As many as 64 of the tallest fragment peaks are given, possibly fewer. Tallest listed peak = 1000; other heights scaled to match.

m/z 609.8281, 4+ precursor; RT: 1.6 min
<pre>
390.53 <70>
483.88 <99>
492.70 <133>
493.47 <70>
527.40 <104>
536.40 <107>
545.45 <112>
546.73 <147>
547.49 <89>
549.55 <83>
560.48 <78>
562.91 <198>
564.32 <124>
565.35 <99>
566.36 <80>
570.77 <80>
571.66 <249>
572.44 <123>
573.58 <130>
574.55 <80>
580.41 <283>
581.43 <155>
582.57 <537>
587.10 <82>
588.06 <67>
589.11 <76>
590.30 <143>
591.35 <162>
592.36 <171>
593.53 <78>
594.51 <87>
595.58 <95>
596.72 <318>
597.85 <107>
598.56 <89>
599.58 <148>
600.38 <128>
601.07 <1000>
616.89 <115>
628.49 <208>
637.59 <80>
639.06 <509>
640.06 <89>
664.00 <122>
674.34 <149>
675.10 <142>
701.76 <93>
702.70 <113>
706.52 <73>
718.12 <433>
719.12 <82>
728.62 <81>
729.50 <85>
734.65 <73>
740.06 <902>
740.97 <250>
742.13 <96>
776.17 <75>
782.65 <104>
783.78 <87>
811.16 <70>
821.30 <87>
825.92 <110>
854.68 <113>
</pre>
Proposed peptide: RPM(ox)AVGTGSESAIAEALLAHLGLR
Certainty: moderate
Other contenders: RPMSVGTGSESAIAEALLAHLGLR [very low]
More than one peptide fits the precursor and some of the fragments.
Ions assigned, taking the likeliest candidate:
390.53: y7++
582.57: y11++
637.59: b13++
639.06: y12++
718.12: y14++
729.50: b7
782.65: y15++
825.92: y16++
854.68: y17++

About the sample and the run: Proteolytic enzyme: trypsin. Measured on LTQ Orbitrap Velos. Fragment tolerance: 0.5 m/z.